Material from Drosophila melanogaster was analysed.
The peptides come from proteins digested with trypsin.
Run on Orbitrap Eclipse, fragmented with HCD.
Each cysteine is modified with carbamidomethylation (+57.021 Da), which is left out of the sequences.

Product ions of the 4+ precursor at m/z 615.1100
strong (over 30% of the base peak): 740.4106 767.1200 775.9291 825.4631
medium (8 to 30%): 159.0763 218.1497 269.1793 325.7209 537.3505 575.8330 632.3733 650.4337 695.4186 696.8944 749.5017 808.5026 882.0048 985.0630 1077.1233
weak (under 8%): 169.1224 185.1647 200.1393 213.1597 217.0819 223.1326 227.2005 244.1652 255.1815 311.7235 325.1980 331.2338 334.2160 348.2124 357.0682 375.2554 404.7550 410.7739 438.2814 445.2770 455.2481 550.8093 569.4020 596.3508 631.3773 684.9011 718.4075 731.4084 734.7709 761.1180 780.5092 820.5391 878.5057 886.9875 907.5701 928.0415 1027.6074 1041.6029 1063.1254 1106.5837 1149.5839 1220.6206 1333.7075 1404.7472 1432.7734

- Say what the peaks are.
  {"y_2": 218.1497, "y_3": 331.2338, "y_4": 445.2770, "y_6": 631.3773, "y_7": 718.4075, "y_10++": 575.8330, "y_11++": 632.3733, "y_12++": 696.8944, "y_13++": 740.4106, "y_14++": 775.9291, "y_15++": 825.4631, "y_16++": 882.0048, "y_20+++": 734.7709, "y_21+++": 767.1200, "b_2": 159.0763, "b_6": 596.3508, "b_7": 695.4186, "b_7++": 348.2124, "b_8": 808.5026, "b_8++": 404.7550, "b_9": 907.5701, "y_2-H2O": 200.1393, "y_13-H2O++": 731.4084, "a_8": 780.5092, "IV-CO internal": 185.1647, "IV internal": 213.1597, "SE internal": 217.0819, "PAR internal": 325.1980, "PARI internal": 438.2814, "PARIV internal": 537.3505, "PARIVI internal": 650.4337}

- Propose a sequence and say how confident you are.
    SAPARIVIVASELYRLSSVNLAK | 0.99

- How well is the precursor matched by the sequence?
  The expected m/z is 615.1101, making the error -0.2 ppm.

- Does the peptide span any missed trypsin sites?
  2, on the C-terminal side of R5 and R15.

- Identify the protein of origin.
  LD11952p (CG7675-RB, D0IQ98), residues 213 to 235; it is shared, with other genes numbering 1.

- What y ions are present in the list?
  y2, y3, y4, y6, y7, y10, y11, y12, y13, y14, y15, y16, y20 and y21.